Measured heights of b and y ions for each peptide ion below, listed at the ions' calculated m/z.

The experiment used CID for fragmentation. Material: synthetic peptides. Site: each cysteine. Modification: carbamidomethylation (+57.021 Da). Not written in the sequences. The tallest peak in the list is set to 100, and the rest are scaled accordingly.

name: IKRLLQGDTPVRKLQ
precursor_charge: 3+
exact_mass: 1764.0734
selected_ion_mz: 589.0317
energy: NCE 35
mass: [242.186, 260.160, 322.216, 370.742, 376.761, 388.255, 398.287, 421.266, 462.785, 478.780, 507.291, 511.371, 513.309, 544.357, 561.835, 571.320, 611.369, 624.456, 627.862, 643.425, 684.404, 689.420, 740.478, 752.514, 753.467, 762.454, 809.536, 826.502, 841.525, 924.562, 956.552, 1013.574, 1025.610]
height: [1.0, 2.0, 2.0, 18.0, 2.0, 3.0, 3.0, 100.0, 12.0, 3.0, 5.0, 3.0, 11.0, 6.0, 12.0, 30.0, 1.0, 3.0, 2.0, 5.0, 3.0, 5.0, 26.0, 7.0, 29.0, 13.0, 47.0, 5.0, 6.0, 62.0, 1.0, 3.0, 3.0]
ann: ["b2", "y2", "y5²⁺", "y6²⁺", "b6²⁺", "y3", "b3", "y7²⁺", "b8²⁺", "y8²⁺", "y9²⁺", "b4", "b9²⁺", "y4", "b10²⁺", "y10²⁺", "b11²⁺", "b5", "y11²⁺", "y5", "y12²⁺", "b12²⁺", "y6", "b6", "b13²⁺", "y13²⁺", "b7", "y14²⁺", "y7", "b8", "y8", "y9", "b9"]

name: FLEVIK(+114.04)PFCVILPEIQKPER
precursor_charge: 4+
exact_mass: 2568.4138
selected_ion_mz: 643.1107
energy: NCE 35
mass: [261.160, 390.202, 401.214, 422.750, 441.266, 471.276, 489.271, 494.610, 498.777, 529.309, 543.632, 544.811, 555.319, 575.983, 602.355, 611.861, 624.826, 657.368, 661.396, 674.360, 694.391, 723.743, 727.414, 730.902, 741.411, 756.094, 770.452, 787.444, 808.122, 814.945, 844.493, 863.471, 899.495, 900.492, 941.545, 984.540, 996.547, 1088.614]
height: [9.0, 6.0, 1.0, 1.0, 1.0, 3.0, 8.0, 3.0, 13.0, 4.0, 3.0, 2.0, 10.0, 40.0, 10.0, 26.0, 17.0, 39.0, 10.0, 2.0, 65.0, 1.0, 31.0, 2.0, 10.0, 1.0, 100.0, 6.0, 3.0, 2.0, 12.0, 21.0, 3.0, 3.0, 3.0, 3.0, 2.0, 1.0]
ann: ["b2", "b3", "y3", "b6²⁺", "y11³⁺", "b7²⁺", "b4", "y12³⁺", "y8²⁺", "y4", "y13³⁺", "b8²⁺", "y9²⁺", "y14³⁺", "b5", "y10²⁺", "b9²⁺", "y5", "y11²⁺", "b10²⁺", "y16³⁺", "b17³⁺", "y17³⁺", "b11²⁺", "y12²⁺", "b18³⁺", "y6", "b12²⁺", "y19³⁺", "y13²⁺", "b6", "y14²⁺", "y7", "b14²⁺", "b7", "y15²⁺", "y8", "b8"]

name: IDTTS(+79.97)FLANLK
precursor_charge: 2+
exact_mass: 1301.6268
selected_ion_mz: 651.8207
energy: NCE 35
mass: [229.118, 260.197, 279.684, 330.166, 353.218, 374.240, 431.214, 436.717, 445.277, 487.241, 537.765, 558.361, 595.279, 598.212, 705.429, 745.280, 858.365, 872.428, 929.402, 973.475, 1043.444, 1074.523, 1156.529, 1189.550]
height: [19.0, 31.0, 3.0, 18.0, 3.0, 49.0, 9.0, 12.0, 96.0, 18.0, 72.0, 96.0, 100.0, 18.0, 31.0, 11.0, 19.0, 49.0, 10.0, 19.0, 17.0, 40.0, 15.0, 19.0]
ann: ["b2", "y2", "y5²⁺", "b3", "y6²⁺", "y3", "b4", "y7²⁺", "y4", "y8²⁺", "y9²⁺", "y5", "y10²⁺", "b5", "y6", "b6", "b7", "y7", "b8", "y8", "b9", "y9", "b10", "y10"]

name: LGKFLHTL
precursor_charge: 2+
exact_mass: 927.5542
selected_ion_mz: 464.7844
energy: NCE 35
mass: [171.113, 233.150, 299.208, 348.713, 370.208, 379.732, 399.237, 408.242, 446.276, 483.293, 559.360, 630.361, 696.419, 758.456, 797.467, 815.477]
height: [4.0, 19.0, 8.0, 16.0, 27.0, 27.0, 100.0, 60.0, 24.0, 9.0, 13.0, 22.0, 33.0, 5.0, 8.0, 10.0]
ann: ["b2", "y2", "b3", "b6²⁺", "y3", "y6²⁺", "b7²⁺", "y7²⁺", "b4", "y4", "b5", "y5", "b6", "y6", "b7", "y7"]